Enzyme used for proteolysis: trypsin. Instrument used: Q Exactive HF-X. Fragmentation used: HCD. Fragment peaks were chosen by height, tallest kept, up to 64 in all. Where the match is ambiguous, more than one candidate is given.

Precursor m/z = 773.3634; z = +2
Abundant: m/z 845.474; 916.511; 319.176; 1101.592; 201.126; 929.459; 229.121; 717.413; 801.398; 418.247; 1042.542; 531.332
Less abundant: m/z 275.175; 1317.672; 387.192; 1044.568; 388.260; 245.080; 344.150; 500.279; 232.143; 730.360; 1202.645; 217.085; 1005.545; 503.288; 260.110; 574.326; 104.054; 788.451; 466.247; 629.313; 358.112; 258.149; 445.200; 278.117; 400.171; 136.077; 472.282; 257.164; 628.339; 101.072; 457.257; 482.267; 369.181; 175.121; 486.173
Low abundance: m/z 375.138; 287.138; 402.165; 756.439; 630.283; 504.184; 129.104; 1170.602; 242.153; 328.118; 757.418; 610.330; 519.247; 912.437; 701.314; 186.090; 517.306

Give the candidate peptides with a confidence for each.
EDMQLQATYSFGR (confidence 98%)

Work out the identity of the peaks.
[(929.46, "y8"), (801.40, "y7"), (1042.54, "y9"), (245.08, "b2"), (232.14, "y2"), (730.36, "y6"), (217.09, "a2"), (104.05, "imm(M)"), (466.25, "y4"), (629.31, "y5"), (358.11, "b3-H2O"), (136.08, "imm(Y)"), (101.07, "imm(Q)"), (175.12, "y1"), (486.17, "b4-H2O"), (375.14, "DMQ internal"), (504.18, "b4"), (1170.60, "y10"), (912.44, "y8-NH3")]
Probable second peptide in the scan: VEDTGQAGAWLVSGR (2+), giving b2 229.12, y3 319.18, b3 344.15, y4 418.25, b4 445.20, y5 531.33, b6 630.28, b7 701.31, y6 717.41, y7 788.45, y8 845.47, y9 916.51, y10 1044.57, y11 1101.59, y12 1202.65, y13 1317.67